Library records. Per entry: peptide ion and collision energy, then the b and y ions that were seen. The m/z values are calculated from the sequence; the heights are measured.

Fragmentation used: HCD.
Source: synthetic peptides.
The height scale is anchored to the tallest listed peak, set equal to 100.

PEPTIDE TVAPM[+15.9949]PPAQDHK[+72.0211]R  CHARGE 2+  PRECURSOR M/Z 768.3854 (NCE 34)
	175.1190,9 (y1)
	201.1234,17 (b2)
	272.1605,5 (b3)
	462.2383,12 (y7²⁺)
	510.7647,71 (y8²⁺)
	512.2939,16 (y3)
	584.2824,6 (y9²⁺)
	632.8088,24 (y10²⁺)
	668.3273,7 (y11²⁺)
	923.4694,17 (y7)
	1020.5221,100 (y8)
	1264.6102,8 (y10)

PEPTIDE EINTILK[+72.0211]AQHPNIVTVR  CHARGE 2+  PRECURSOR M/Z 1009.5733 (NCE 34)
	175.1190,26 (y1)
	243.1339,16 (b2)
	274.1874,3 (y2)
	357.1768,15 (b3)
	375.2350,14 (y3)
	458.2245,30 (b4)
	474.3035,12 (y4)
	571.3086,10 (b5)
	587.3875,3 (y5)
	667.8806,9 (y11²⁺)
	684.3926,5 (b6)
	701.4304,4 (y6)
	724.4226,4 (y12²⁺)
	798.4832,100 (y7)
	884.5088,3 (b7)
	935.5421,49 (y8)
	955.5459,3 (b8)
	1063.6007,35 (y9)
	1134.6378,71 (y10)
	1220.6633,4 (b10)
	1317.7162,5 (b11)
	1334.7539,52 (y11)
	1447.8380,54 (y12)
	1560.9220,10 (y13)
	1661.9697,4 (y14)

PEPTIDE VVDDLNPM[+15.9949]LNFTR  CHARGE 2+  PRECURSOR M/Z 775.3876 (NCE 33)
	175.1190,40 (y1)
	199.1441,40 (b2)
	276.1666,5 (y2)
	314.1711,9 (b3)
	429.1980,22 (b4)
	447.7287,9 (y7²⁺)
	537.2780,18 (y4)
	542.2820,7 (b5)
	650.3621,12 (y5)
	753.3777,6 (b7)
	797.3975,6 (y6)
	894.4502,100 (y7)
	1008.4931,42 (y8)
	1013.4972,6 (b9)
	1236.6041,10 (y10)
	1351.6311,29 (y11)

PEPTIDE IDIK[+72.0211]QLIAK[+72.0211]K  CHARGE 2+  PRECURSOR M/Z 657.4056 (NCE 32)
	147.1128,67 (y1)
	229.1183,81 (b2)
	342.2024,11 (b3)
	347.2289,60 (y2)
	418.2660,99 (y3)
	486.8080,25 (y7²⁺)
	531.3501,74 (y4)
	542.3184,19 (b4)
	543.3501,24 (y8²⁺)
	584.3528,2 (b9²⁺)
	600.8635,2 (y9²⁺)
	644.4341,72 (y5)
	670.3770,27 (b5)
	772.4927,100 (y6)
	783.4611,11 (b6)
	896.5452,2 (b7)
	972.6088,65 (y7)
	1085.6929,17 (y8)
	1167.6984,1 (b9)
	1200.7198,38 (y9)

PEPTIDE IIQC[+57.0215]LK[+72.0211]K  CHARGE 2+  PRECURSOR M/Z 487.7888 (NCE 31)
	147.1128,68 (y1)
	227.1754,99 (b2)
	347.2289,100 (y2)
	355.2340,16 (b3)
	460.3130,42 (y3)
	628.3487,1 (b5)
	828.4648,1 (b6)

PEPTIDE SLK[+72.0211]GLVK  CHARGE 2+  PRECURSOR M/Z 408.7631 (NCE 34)
	147.1128,72 (y1)
	201.1234,22 (b2)
	246.1812,36 (y2)
	308.7050,5 (y5²⁺)
	359.2653,9 (y3)
	365.2471,5 (y6²⁺)
	401.2395,13 (b3)
	416.2867,60 (y4)
	458.2609,5 (b4)
	616.4028,100 (y5)
	729.4869,9 (y6)

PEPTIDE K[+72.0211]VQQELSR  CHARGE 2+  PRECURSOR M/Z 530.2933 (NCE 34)
	175.1190,13 (y1)
	262.1510,11 (y2)
	300.1918,15 (b2)
	375.2350,11 (y3)
	380.7010,1 (y6²⁺)
	428.2504,6 (b3)
	504.2776,14 (y4)
	556.3090,1 (b4)
	632.3362,27 (y5)
	685.3515,2 (b5)
	760.3948,100 (y6)
	859.4632,28 (y7)

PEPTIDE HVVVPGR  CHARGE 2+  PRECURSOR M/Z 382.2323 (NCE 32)
	175.1190,9 (y1)
	214.6344,1 (y4²⁺)
	232.1404,1 (y2)
	237.1346,54 (b2)
	266.6657,1 (b5²⁺)
	313.7029,1 (y6²⁺)
	329.1932,16 (y3)
	336.2030,7 (b3)
	428.2616,15 (y4)
	435.2714,5 (b4)
	527.3300,100 (y5)
	532.3242,1 (b5)
	589.3456,1 (b6)
	626.3984,42 (y6)

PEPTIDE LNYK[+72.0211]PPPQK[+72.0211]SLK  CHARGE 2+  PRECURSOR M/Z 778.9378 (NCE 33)
	147.1128,3 (y1)
	228.1343,27 (b2)
	260.1969,1 (y2)
	347.2289,2 (y3)
	391.1976,13 (b3)
	435.2582,2 (y7²⁺)
	483.7846,9 (y8²⁺)
	547.3450,2 (y4)
	583.8426,2 (y9²⁺)
	591.3137,3 (b4)
	675.4036,1 (y5)
	688.3665,1 (b5)
	772.4564,15 (y6)
	869.5091,26 (y7)
	966.5618,100 (y8)
	1166.6780,4 (y9)
	1329.7413,1 (y10)

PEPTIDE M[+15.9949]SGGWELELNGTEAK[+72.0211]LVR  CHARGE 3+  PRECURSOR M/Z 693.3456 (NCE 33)
	175.1190,97 (y1)
	235.0747,36 (b2)
	274.1874,37 (y2)
	387.2714,44 (y3)
	535.1970,16 (b5)
	587.3875,60 (y4)
	658.4246,89 (y5)
	664.2396,50 (b6)
	777.3236,35 (b7)
	787.4672,85 (y6)
	888.5149,36 (y7)
	906.3662,52 (b8)
	945.5364,100 (y8)
	1059.5793,91 (y9)
	1172.6633,37 (y10)